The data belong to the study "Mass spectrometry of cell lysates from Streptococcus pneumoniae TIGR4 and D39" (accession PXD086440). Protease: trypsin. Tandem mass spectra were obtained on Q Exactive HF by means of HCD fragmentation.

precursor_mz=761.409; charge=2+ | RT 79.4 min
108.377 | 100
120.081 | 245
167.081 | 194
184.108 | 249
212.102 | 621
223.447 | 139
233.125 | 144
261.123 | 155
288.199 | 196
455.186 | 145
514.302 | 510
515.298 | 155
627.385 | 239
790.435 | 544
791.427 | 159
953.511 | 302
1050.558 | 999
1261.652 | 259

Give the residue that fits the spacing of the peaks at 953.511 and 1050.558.
The residue matching the gap of 97.047 is proline (P), residue mass 97.053.

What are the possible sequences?
FLPNPYYLPELR
Match probability: 0.99

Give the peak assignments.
{"y2": 288.199, "y4": 514.302, "y5": 627.385, "y6": 790.435, "y7": 953.511, "y8": 1050.558, "y10": 1261.652, "internal PN-28": 184.108, "internal PN": 212.102, "internal PY": 261.123, "imm(F)": 120.081}

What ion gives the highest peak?
That's y8 at m/z 1050.558, in other words the last 8 residues (PYYLPELR), charge 1+.

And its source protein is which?
Nucleotide-binding protein SPD_1396 (SPD_1396, Q04JI2, Streptococcus pneumoniae), residues 193 to 204.

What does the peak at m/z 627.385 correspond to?
m/z 627.385: y5, the last 5 residues (LPELR), charge 1+.

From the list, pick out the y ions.
y2, y4, y5, y6, y7, y8 and y10.